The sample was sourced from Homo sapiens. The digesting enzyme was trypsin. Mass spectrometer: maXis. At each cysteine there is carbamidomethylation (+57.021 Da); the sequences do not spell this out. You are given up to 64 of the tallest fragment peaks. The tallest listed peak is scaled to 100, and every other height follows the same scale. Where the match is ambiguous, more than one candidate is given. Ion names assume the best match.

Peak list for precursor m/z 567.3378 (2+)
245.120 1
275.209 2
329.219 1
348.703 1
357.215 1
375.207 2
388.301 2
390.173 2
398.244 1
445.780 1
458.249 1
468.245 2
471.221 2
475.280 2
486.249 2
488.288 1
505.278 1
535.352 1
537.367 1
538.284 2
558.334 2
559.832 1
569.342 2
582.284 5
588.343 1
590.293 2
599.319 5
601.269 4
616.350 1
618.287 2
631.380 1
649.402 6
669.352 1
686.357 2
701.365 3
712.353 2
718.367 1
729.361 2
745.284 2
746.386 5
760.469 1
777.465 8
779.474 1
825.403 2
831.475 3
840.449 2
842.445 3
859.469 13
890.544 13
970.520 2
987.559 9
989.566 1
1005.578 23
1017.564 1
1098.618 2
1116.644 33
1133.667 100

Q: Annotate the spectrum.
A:
275.21  y2
649.40  y5
777.47  y6
890.54  y7
445.78  y7^2+
1005.58  y8
357.22  b3
599.32  b5
746.39  b6
859.47  b7
987.56  b8
468.25  b4-NH3
582.28  b5-NH3
729.36  b6-NH3
842.45  b7-NH3
329.22  a3
831.48  a7
558.33  precursor-H2O^2+
1133.67  precursor
375.21  int(NFL)
471.22  int(DLQN)

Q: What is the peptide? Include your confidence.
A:
1. KDLQNFLKK: 99%

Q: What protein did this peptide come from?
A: Protein S100-A9 (S100A9, P06702), residues 43 to 51.

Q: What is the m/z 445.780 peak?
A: The peak at m/z 445.780 is assigned to y7^2+, which represents the last 7 residues (LQNFLKK), charge 2+.

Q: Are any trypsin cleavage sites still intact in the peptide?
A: The chain stayed uncut after K1 and K8, which makes 2.

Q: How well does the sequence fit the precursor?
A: The deviation from the calculated m/z of 567.3375 is +0.5 ppm.